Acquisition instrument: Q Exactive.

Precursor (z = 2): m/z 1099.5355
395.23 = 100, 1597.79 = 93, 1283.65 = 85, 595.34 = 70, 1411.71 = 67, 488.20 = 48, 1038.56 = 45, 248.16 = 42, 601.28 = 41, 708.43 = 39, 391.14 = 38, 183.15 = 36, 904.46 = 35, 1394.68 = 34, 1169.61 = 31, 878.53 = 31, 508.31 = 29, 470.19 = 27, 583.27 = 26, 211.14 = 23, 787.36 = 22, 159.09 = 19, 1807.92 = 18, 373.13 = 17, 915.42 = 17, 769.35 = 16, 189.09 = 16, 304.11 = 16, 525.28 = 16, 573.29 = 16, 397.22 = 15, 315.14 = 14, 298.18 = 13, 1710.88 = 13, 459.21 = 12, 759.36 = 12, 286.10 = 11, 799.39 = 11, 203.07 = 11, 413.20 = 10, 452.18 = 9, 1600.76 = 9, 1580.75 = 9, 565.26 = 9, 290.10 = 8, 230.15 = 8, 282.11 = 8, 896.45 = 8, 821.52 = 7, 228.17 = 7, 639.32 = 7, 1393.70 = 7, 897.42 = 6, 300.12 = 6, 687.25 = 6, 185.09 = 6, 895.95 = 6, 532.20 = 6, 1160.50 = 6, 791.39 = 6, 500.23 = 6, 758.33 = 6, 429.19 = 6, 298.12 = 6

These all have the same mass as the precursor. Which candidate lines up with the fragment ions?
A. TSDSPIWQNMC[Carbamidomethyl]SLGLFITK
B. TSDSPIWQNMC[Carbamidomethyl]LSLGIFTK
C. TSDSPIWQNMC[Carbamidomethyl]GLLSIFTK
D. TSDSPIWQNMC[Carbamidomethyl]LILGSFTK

C, TSDSPIWQNMC[Carbamidomethyl]GLLSIFTK.

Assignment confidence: 99%
Assignments:
159.09 → W immonium
183.15 → int(PI-CO)
185.09 → int(SP)
189.09 → b2
203.07 → int(SD)
211.14 → int(PI)
230.15 → y2-H2O
248.16 → y2
282.11 → int(DSP-H2O)
286.10 → b3-H2O
290.10 → int(SDS)
298.18 → int(SPI)
300.12 → int(DSP)
304.11 → b3
315.14 → int(WQ)
373.13 → b4-H2O
391.14 → b4
395.23 → y3
397.22 → int(PIW)
413.20 → int(DSPI)
429.19 → int(WQN)
470.19 → b5-H2O
488.20 → b5
508.31 → y4
525.28 → int(PIWQ)
573.29 → a6
583.27 → b6-H2O
595.34 → y5
601.28 → b6
639.32 → int(PIWQN)
708.43 → y6
759.36 → a7
769.35 → b7-H2O
787.36 → b7
799.39 → y13 2+
821.52 → y7
878.53 → y8
895.95 → y15-NH3 2+
896.45 → y15-NH3 2+ isotope
897.42 → b8-H2O
904.46 → y15 2+
915.42 → b8
1038.56 → y9
1160.50 → b10
1169.61 → y10
1283.65 → y11
1393.70 → y12-H2O
1394.68 → y12-NH3
1411.71 → y12
1580.75 → y13-NH3
1597.79 → y13
1710.88 → y14
1807.92 → y15